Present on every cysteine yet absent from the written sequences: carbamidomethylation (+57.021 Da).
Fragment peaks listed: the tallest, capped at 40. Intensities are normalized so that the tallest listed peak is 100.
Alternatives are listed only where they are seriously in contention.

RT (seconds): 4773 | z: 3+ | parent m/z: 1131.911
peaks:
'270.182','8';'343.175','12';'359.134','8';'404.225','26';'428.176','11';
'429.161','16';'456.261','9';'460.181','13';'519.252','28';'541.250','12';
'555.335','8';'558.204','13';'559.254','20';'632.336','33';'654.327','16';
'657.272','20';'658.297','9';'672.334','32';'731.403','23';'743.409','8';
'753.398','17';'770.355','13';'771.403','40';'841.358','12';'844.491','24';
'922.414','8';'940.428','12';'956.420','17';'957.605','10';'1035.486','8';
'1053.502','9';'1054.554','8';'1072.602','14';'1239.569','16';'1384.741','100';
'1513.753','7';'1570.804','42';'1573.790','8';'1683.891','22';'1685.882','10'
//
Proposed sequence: TDWGVLVPSVPSEDEVLGEPSQDILVIDQTR, strong
Modifications: none
Theoretical neutral mass: 3392.6987 Da
Species: Homo sapiens
Fragment annotation:
y3	404.225
y4	519.252
y5	632.336
y6	731.403
y7	844.491
y9	1072.602
y12	1384.741
y14	1570.804
y15	1683.891
b4	460.181
b5	559.254
b6	672.334
b7	771.403
b10	1054.554
b6-H2O	654.327
b7-H2O	753.398
a7	743.409
internal GVL	270.182
internal WGV	343.175
internal DWG	359.134
internal PSQD	428.176
internal PSED	429.161
internal WGVL	456.261
internal PSEDE	558.204
internal PSEDEV	657.272

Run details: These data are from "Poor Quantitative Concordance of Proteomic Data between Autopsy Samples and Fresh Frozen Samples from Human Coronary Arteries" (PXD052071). Sample: Homo sapiens. Recorded for this sample: material: left anterior descending coronary artery, proximal segment. Enzyme used for proteolysis: trypsin. Mass spectrometer Q Exactive HF, fragmentation HCD.